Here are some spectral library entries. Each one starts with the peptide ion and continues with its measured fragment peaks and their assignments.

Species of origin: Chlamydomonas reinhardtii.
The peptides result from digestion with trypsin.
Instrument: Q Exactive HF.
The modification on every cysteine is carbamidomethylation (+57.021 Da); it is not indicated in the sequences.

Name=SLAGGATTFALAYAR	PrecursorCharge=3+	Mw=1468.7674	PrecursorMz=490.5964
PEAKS
mass=101.060, height=238
mass=110.072, height=340
mass=115.076, height=417
mass=120.081, height=1669 <immonium F>
mass=121.102, height=289
mass=123.081, height=846
mass=136.076, height=921 <immonium Y>
mass=137.096, height=318
mass=141.091, height=202
mass=153.091, height=378
mass=155.107, height=536
mass=159.117, height=194
mass=160.043, height=202
mass=169.086, height=1629
mass=173.129, height=2640 <a2>
mass=175.119, height=1158 <y1>
mass=178.053, height=403
mass=179.106, height=486
mass=183.101, height=438
mass=186.087, height=432 <int. AGG>
mass=195.101, height=352
mass=197.116, height=240
mass=201.125, height=1193 <b2>
mass=209.116, height=452
mass=210.025, height=1068
mass=211.096, height=443
mass=211.132, height=246
mass=227.129, height=421
mass=229.130, height=844 <y2-NH3>
mass=253.144, height=264
mass=257.124, height=276 <int. AGGA>
mass=261.118, height=266
mass=265.143, height=228
mass=267.159, height=423
mass=269.124, height=293
mass=271.113, height=218
mass=291.158, height=309
mass=299.137, height=265
mass=303.120, height=1609
mass=305.135, height=371
mass=337.652, height=209
mass=370.177, height=228
mass=383.217, height=296
mass=392.194, height=781 <y3-NH3>
mass=409.221, height=2917 <y3>
mass=418.198, height=291
mass=418.999, height=347
mass=419.994, height=2684
mass=420.987, height=973
mass=422.954, height=683
mass=424.193, height=447
mass=439.231, height=649 <b6-H2O>
mass=455.281, height=624
mass=473.303, height=1989
mass=480.257, height=9438 <y4>
mass=526.868, height=413
mass=570.264, height=1005
mass=593.340, height=8108 <y5>
mass=623.317, height=601
mass=664.374, height=10000 <y6>
mass=683.350, height=1200 <y14-NH3++>
mass=754.393, height=1174
mass=811.444, height=4164 <y7>
mass=912.489, height=3220 <y8>
Match confidence: 0.99

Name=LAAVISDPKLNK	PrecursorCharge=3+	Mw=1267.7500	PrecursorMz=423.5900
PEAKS
mass=120.081, height=389
mass=129.102, height=841 <y1-H2O>
mass=143.118, height=1169
mass=147.113, height=561 <y1>
mass=157.133, height=988 <a2>
mass=171.113, height=663
mass=175.119, height=1523
mass=178.053, height=481
mass=185.136, height=2336
mass=201.123, height=509
mass=210.025, height=479
mass=215.139, height=453
mass=226.155, height=1475
mass=227.114, height=1041
mass=242.150, height=667 <int. AAV>
mass=244.139, height=746
mass=250.142, height=628
mass=256.166, height=582 <b3>
mass=260.197, height=397
mass=261.156, height=603 <y2>
mass=284.683, height=413
mass=300.197, height=834 <y5++>
mass=303.213, height=1372
mass=339.239, height=611 <int. PKL>
mass=361.245, height=1141
mass=372.699, height=444
mass=374.239, height=1447 <y3>
mass=383.214, height=785
mass=384.735, height=646
mass=388.250, height=773
mass=402.216, height=625
mass=406.259, height=527
mass=406.923, height=949
mass=407.921, height=466
mass=408.901, height=2125
mass=410.880, height=963
mass=419.240, height=2827
mass=426.014, height=1075
mass=426.912, height=838
mass=428.890, height=469
mass=430.219, height=1004
mass=454.269, height=680 <int. DPKL>
mass=460.313, height=1029
mass=471.293, height=892
mass=490.297, height=379
mass=496.298, height=723 <b10-NH3++>
mass=502.334, height=680 <y4>
mass=523.272, height=561
mass=541.297, height=861
mass=582.367, height=1389
mass=588.294, height=448
mass=599.387, height=10000 <y5>
mass=605.319, height=4880
mass=607.383, height=401
mass=609.383, height=1597
mass=646.347, height=2333
mass=654.373, height=837
mass=660.366, height=379
mass=674.337, height=1263
mass=692.354, height=529
mass=714.410, height=539 <y6>
mass=738.421, height=1265
mass=774.411, height=2153
mass=801.446, height=4749 <y7>
Match confidence: 0.99